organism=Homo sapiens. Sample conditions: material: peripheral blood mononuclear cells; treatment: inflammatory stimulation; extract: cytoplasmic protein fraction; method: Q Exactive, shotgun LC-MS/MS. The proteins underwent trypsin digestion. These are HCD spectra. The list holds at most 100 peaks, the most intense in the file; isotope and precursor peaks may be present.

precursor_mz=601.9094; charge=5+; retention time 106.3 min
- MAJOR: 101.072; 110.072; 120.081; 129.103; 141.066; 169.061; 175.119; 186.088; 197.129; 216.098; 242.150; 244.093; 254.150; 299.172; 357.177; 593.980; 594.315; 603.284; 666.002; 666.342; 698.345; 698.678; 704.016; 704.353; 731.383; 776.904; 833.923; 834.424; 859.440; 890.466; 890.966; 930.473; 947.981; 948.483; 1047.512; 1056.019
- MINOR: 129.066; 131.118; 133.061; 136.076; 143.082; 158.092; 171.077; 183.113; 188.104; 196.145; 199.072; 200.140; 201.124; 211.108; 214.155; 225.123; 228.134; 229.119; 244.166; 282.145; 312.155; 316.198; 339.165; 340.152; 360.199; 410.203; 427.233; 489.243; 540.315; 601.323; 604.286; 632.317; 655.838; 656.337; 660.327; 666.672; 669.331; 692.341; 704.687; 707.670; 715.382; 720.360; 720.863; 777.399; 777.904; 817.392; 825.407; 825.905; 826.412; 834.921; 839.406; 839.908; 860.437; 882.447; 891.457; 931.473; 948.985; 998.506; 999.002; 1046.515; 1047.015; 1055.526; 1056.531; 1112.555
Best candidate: ANLQIDQINTDLNLERSHAQKNENAR
Est. probability: 99%
Chemical formula: C123H205N43O45
Matched intensity: 70%
Source protein: Myosin-9 (MYH9, P35579)
Peak annotations:
- 175.119: y1
- 360.199: y3
- 489.243: y4
- 731.383: y6
- 859.440: y7
- 930.473: y8
- 655.838: y11^2
- 720.360: y12^2
- 776.904: y13^2
- 833.923: y14^2
- 890.466: y15^2
- 593.980: y15^3
- 947.981: y16^2
- 632.317: y16^3
- 998.506: y17^2
- 666.002: y17^3
- 1055.526: y18^2
- 704.016: y18^3
- 186.088: b2
- 299.172: b3
- 427.233: b4
- 540.315: b5
- 825.407: y14-17^2
- 1046.515: y18-18^2
- 1047.015: y18-17^2
- 169.061: b2-17
- 282.145: b3-17
- 410.203: b4-17
- 158.092: a2
- 188.104: int NT-28
- 200.140: int NL-28
- 201.124: int ID-28
- 214.155: int LQ-28
- 216.098: int NT
- 228.134: int NL
- 229.119: int ID
- 242.150: int LQ
- 244.093: int DQ
- 357.177: int QID
- 101.072: Q immonium
- 110.072: H immonium
- 594.315: y15^3+i
- 656.337: y11^2+i
- 666.342: y17^3+i
- 666.672: y17^3+2i
- 704.353: y18^3+i
- 704.687: y18^3+2i
- 720.863: y12^2+i
- 777.399: y13^2+i
- 777.904: y13^2+2i
- 825.905: y14-17^2+i
- 826.412: y14-17^2+2i
- 834.424: y14^2+i
- 834.921: y14^2+2i
- 860.437: y7+i
- 890.966: y15^2+i
- 931.473: y8+i
- 948.483: y16^2+i
- 948.985: y16^2+2i
- 999.002: y17^2+i
- 1047.512: y18-17^2+i
- 1056.019: y18^2+i